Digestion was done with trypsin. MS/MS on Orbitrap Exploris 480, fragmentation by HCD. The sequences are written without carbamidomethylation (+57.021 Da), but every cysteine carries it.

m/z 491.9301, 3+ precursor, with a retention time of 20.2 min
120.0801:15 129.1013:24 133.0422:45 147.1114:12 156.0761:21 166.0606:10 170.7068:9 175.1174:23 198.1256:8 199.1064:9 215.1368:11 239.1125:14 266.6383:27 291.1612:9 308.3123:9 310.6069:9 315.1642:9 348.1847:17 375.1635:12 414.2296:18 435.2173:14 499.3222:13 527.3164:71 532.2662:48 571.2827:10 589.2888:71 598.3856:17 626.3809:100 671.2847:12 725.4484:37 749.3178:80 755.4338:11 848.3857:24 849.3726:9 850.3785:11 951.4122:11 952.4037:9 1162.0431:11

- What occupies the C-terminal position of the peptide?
  K, that is, lysine.

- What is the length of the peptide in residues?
  Its length is 15 residues.

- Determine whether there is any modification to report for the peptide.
  None.

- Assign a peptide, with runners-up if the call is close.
    KGEVIVVCGPSGSGK: secure, 99%

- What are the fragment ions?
  - 129.1013: y1-H2O
- 133.0422: imm. C(cam)
- 147.1114: y1
- 199.1064: b4-NH3^2+
- 266.6383: y6^2+
- 291.1612: y3
- 315.1642: b3
- 348.1847: y4
- 375.1635: y8^2+
- 414.2296: b4
- 435.2173: y5
- 499.3222: a5
- 527.3164: b5
- 532.2662: y6
- 571.2827: y7-H2O
- 589.2888: y7
- 598.3856: a6
- 626.3809: b6
- 725.4484: b7
- 749.3178: y8
- 848.3857: y9

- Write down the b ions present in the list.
  b3, b4, b5, b6 and b7.

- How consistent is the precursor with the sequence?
  Taking 491.9292 as the calculated m/z, the error equals +1.9 ppm.

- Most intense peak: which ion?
  You are looking at b6 at m/z 626.3809, which corresponds to the first 6 residues (KGEVIV), charge 1+.

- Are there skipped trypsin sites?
  The peptide has 1, after K1.